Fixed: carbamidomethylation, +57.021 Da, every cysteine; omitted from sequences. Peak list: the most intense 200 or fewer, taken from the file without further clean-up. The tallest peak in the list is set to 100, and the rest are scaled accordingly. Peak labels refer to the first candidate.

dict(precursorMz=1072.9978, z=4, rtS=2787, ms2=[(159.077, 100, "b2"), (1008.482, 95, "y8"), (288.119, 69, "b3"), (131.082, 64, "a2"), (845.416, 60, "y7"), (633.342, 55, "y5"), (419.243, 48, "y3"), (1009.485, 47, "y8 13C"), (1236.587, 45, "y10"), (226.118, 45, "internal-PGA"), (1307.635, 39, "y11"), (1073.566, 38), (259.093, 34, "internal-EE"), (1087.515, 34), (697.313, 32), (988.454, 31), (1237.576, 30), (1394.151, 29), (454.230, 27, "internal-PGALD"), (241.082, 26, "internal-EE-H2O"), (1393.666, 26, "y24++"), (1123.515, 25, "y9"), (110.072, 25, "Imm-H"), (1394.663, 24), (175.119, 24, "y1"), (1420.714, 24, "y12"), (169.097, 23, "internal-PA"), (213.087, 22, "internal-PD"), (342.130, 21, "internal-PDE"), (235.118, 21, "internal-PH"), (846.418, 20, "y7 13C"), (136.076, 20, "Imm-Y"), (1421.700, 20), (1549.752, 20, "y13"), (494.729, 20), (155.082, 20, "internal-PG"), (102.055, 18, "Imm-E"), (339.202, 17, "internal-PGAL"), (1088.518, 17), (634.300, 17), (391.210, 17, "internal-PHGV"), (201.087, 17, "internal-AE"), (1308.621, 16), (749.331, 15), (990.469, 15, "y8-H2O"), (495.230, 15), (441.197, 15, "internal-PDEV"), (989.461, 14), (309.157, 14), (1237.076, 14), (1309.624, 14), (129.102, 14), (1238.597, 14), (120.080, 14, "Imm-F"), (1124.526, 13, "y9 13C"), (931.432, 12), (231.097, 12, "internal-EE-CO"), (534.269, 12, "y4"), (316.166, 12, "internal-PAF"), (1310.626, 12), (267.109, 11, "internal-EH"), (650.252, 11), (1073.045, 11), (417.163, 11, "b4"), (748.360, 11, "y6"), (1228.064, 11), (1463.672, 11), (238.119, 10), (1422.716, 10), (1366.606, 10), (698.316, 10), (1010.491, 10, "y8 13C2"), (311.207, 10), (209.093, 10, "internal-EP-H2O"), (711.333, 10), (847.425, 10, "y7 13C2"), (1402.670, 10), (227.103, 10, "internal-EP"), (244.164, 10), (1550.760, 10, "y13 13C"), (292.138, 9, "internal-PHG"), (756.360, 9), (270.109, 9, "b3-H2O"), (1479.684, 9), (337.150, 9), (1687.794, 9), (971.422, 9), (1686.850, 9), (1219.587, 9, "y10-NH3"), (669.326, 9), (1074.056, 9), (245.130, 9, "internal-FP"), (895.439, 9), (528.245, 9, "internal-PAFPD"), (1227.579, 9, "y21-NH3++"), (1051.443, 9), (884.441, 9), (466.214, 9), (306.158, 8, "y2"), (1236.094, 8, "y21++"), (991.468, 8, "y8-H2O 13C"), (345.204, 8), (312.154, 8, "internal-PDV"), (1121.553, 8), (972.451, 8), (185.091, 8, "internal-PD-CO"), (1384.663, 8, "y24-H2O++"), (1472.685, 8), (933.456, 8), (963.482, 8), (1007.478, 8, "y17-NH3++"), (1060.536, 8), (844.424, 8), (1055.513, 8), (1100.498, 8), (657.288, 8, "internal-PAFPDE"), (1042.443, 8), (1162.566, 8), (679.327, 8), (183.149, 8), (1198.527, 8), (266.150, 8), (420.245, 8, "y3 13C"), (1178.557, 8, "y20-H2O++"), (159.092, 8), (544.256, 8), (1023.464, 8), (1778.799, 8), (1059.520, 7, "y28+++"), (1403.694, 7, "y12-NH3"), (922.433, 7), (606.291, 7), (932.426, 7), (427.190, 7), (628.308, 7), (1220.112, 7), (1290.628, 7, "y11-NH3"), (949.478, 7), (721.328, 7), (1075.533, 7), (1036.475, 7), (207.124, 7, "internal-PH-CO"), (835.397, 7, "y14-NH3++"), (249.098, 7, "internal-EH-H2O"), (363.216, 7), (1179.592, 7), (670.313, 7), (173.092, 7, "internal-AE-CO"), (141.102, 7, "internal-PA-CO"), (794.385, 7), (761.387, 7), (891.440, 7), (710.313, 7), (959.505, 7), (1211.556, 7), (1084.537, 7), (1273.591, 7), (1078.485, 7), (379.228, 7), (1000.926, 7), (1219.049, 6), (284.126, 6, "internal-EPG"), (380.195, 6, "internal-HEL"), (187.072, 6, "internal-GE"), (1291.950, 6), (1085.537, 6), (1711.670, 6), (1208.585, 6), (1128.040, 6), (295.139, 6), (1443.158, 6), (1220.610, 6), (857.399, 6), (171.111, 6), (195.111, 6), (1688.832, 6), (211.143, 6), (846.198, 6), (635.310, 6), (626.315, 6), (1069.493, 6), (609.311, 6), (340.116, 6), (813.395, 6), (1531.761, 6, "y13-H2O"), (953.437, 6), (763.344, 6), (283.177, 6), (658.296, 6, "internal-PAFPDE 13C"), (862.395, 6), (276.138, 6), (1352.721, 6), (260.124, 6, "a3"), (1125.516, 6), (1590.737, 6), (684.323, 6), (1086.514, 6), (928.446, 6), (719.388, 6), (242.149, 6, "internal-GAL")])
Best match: SAEEPGALDGGEPHGVPAFPDEVQSEHELALDYPDVDIMR
Posterior probability: 0.90
Modified residues: none
Molecular formula: C186H278N48O67S
Calculated monoisotopic mass: 4287.9543 Da
Precursor mass error: +1.8 ppm
Explained intensity: 56%
Bonds covered: 19 of 39
Precursor neutral mass: 4287.962 Da

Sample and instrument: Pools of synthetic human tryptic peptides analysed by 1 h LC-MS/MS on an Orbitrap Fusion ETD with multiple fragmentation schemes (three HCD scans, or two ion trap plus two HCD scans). The sample: run type: standard. Tandem mass spectra were obtained by HCD. These are synthetic peptides, not a digest.